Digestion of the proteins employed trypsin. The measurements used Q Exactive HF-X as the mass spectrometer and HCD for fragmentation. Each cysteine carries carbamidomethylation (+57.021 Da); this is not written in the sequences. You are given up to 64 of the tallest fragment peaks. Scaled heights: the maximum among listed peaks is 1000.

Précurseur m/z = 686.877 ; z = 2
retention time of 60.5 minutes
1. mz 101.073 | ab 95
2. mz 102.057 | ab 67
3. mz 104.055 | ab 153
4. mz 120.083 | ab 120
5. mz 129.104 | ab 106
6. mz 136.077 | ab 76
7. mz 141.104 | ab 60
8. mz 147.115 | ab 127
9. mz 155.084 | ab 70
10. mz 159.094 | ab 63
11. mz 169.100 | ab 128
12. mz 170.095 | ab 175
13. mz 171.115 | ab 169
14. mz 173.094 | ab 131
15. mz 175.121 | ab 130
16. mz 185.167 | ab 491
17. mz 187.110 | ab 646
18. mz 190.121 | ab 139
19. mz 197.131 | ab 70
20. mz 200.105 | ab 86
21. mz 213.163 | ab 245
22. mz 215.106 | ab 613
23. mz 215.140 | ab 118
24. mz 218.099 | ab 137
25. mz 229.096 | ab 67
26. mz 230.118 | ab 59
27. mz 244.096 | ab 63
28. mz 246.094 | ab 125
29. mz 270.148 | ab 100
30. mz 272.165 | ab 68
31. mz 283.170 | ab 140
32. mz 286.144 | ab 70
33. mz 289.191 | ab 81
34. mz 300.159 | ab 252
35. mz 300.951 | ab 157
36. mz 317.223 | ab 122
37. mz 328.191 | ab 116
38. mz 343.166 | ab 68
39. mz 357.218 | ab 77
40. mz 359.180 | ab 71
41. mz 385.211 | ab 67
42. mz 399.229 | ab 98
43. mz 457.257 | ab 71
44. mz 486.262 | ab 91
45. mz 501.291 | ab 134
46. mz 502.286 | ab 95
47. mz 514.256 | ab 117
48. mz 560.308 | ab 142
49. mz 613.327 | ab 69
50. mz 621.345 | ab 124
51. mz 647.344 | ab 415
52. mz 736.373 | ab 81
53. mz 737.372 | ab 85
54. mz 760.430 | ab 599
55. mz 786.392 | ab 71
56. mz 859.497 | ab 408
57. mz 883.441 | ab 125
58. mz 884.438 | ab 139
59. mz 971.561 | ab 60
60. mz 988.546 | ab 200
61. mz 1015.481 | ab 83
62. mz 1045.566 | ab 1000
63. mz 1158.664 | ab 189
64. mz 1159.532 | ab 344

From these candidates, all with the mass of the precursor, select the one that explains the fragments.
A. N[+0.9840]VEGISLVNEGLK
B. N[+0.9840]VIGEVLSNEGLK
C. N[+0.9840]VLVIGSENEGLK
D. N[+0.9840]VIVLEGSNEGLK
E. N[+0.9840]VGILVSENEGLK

N[+0.9840]VIGEVLSNEGLK, labeled B. b and y ions that find a matching peak: 6 for A, 13 for B, 6 for C, 7 for D and 6 for E.

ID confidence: confident, 98%
Fragment matches:
y1: 147.115
y3: 317.223
y5: 560.308
y6: 647.344
y7: 760.430
y8: 859.497
y9: 988.546
y10: 1045.566
b2: 215.106
b3: 328.191
b4: 385.211
b5: 514.256
b6: 613.327
y1-H2O: 129.104
y9-NH3++: 486.262
a2: 187.110
a4: 357.218
int. IG: 171.115
int. VI-CO: 185.167
int. VI: 213.163
int. NE: 244.096
int. GEV: 286.144
int. IGE: 300.159
int. VIGE: 399.229
immonium E: 102.057